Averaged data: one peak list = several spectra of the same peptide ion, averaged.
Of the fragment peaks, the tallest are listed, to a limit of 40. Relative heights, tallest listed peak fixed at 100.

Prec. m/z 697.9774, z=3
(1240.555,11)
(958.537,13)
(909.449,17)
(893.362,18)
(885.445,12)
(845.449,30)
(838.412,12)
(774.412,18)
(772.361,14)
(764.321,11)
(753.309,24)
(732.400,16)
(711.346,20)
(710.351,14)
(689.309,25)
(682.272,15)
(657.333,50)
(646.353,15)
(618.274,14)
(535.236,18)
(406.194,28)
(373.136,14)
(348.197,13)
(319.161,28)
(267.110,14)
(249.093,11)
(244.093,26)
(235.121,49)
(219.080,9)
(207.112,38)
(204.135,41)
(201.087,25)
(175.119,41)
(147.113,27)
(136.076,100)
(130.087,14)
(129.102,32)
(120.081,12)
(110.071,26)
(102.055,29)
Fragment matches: {"147.11": "y1", "204.14": "y2", "319.16": "y3", "406.19": "y4", "535.24": "y5", "682.27": "y6", "753.31": "y7", "711.35": "b6", "1240.56": "b11", "129.10": "y1-H2O", "130.09": "y1-NH3", "618.27": "y6-CH4SO", "689.31": "y7-CH4SO", "207.11": "a2", "219.08": "int. AM[Oxidation]", "235.12": "int. PH", "267.11": "int. HE", "102.06": "immonium E", "110.07": "immonium H", "136.08": "immonium Y"}
Peptide call: YAIPHEPSSEEVAM[Oxidation]ESN[Deamidated]GK - secure
Modifications: oxidation on M14 and deamidation on N17 | Calculated monoisotopic mass: 2090.9103 Da | Matched intensity: 59% | Cleavages seen: 9 of 18 | From protein: Formate dehydrogenase-O major subunit (fdoG, P32176) | Position in protein: 682-700

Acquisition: Sample origin: Escherichia coli. The fragments were produced by HCD.